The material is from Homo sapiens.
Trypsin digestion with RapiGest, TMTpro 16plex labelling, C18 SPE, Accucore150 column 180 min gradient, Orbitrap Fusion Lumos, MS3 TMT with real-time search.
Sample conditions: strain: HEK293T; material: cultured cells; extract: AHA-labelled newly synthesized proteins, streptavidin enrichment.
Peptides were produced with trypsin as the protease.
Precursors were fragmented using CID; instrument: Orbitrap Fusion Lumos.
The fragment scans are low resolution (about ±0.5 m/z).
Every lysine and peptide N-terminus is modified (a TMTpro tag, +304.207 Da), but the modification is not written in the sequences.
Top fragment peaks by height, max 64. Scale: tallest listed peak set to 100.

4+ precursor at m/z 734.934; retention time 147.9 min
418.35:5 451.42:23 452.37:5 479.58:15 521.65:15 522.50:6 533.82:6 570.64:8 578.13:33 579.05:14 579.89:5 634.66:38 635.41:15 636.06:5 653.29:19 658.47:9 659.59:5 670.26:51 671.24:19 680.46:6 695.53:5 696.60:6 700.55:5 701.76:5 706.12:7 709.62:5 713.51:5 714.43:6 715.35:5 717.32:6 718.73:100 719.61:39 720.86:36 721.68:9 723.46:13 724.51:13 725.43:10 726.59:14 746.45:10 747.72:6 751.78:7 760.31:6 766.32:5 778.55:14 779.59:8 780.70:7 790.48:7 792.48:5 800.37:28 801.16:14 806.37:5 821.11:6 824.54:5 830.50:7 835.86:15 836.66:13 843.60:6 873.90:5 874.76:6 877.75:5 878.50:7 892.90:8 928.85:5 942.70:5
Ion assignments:
451.42,y1
778.55,y4
718.73,y7²⁺
835.86,y9²⁺
418.35,b1
878.50,b5
578.13,b7²⁺
634.66,b8²⁺
670.26,b9²⁺
800.37,y8²⁺ or b11²⁺
452.37,y1+i
779.59,y4+i
Ranked matches:
* IDTLMYLLAYPQKPMVK [99%]
Modified residues: only the fixed ones | Formula: C119[13C]21H229N23[15N]6O33S2 | Theoretical neutral mass: 2935.7101 Da | Backbone bonds with an ion: 8 of 16 | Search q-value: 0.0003 | Protein: DNA-directed RNA polymerase III subunit RPC2 (POLR3B, Q9NW08) | Location: 705-721 | Protein's organism: Homo sapiens | Precursor neutral mass: 2935.707 Da